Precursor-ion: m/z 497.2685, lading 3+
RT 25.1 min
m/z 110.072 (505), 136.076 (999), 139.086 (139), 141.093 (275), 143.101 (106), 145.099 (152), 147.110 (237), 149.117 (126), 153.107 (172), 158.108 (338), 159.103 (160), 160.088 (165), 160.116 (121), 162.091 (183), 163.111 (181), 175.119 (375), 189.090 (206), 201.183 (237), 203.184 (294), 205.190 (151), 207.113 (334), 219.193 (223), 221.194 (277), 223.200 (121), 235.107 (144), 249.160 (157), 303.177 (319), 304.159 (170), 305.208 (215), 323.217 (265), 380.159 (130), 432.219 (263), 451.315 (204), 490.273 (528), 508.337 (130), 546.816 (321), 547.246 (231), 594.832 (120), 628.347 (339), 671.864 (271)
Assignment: FSYIK[iTRAQ8plex]DEQR (prob. 0.99)
Chemical formula: C60[13C]7H104N17[15N]O20
Precursor error: -2.9 ppm
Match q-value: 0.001
Protein match: Putative arylsulfatase B (C7M84_019351, A0A3R7LZ14)
Protein positions: 234-242
Precursor neutral mass: 1488.784 Da
Stretches of unproven order: none
Ions assigned: y1 = 175.119, y2 = 303.177, y3 = 432.219, y4 = 547.246, y5^2+ = 490.273, y6^2+ = 546.816, y7^2+ = 628.347, y8^2+ = 671.864, b2 = 235.107, b3-18 = 380.159, a2 = 207.113, imm. Y = 136.076

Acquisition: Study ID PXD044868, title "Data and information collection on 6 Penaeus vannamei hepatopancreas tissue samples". The sample was prepared from Penaeus vannamei. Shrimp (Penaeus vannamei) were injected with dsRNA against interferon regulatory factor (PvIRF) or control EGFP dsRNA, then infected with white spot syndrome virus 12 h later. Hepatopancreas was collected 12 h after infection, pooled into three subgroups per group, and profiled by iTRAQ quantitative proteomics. Recorded for this sample: material: hepatopancreas; treatment: white spot syndrome virus infection; time: 12 h post infection. Proteins were digested with trypsin. Instrument | Q Exactive HF.